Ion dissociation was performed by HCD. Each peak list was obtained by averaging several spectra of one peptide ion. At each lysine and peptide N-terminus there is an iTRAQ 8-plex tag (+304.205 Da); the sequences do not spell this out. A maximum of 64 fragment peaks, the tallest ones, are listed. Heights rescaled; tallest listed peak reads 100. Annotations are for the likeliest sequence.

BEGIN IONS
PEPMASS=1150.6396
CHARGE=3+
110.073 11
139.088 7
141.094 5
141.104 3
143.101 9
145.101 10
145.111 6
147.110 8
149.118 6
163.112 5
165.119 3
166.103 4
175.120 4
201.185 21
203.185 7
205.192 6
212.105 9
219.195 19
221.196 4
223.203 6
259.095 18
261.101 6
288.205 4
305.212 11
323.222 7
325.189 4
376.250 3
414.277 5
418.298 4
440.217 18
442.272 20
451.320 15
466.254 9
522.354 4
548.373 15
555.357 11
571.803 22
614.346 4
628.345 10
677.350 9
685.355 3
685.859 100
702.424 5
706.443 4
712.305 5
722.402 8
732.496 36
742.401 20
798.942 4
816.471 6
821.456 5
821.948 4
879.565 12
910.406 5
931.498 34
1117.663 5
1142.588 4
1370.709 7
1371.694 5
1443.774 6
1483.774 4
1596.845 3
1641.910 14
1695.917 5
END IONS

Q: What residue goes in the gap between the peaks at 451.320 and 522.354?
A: A residue mass of 71.037, that of alanine (A), matches the observed gap of 71.034.

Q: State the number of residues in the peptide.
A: It contains 25 residues.

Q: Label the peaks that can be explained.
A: 685.859: b_9++, 732.496: y_4+, 931.498: b_5+, 571.803: b_7++, 742.401: b_10++, 442.272: b_1+, 440.217: internal DPNI, 451.320: y_1+, 1641.910: y_12+, 879.565: y_5+, 110.073: immonium H, 305.212: cleaved tag, 555.357: b_2+, 628.345: b_8++, 677.350: b_9-NH3++, 212.105: internal PN, 466.254: b_5++, 722.402: y_10++, 1370.709: b_9+, 1443.774: y_10+, 816.471: b_4+, 702.424: b_3+, 821.456: y_12++, 712.305: internal PNDTHF, 1371.694: b_9+ isotope, 414.277: a_1+, 1695.917: b_12+, 1117.663: y_7+, 522.354: y_2+, 1483.774: b_10+, 798.942: b_11++, 821.948: y_12++ isotope, 325.189: internal PNI, 1142.588: b_7+

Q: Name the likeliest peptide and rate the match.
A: HLFNDPNIDLIVIPTPNDTHFPLAK
Certainty: 99%

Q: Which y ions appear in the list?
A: y1, y2, y4, y5, y7, y10 and y12.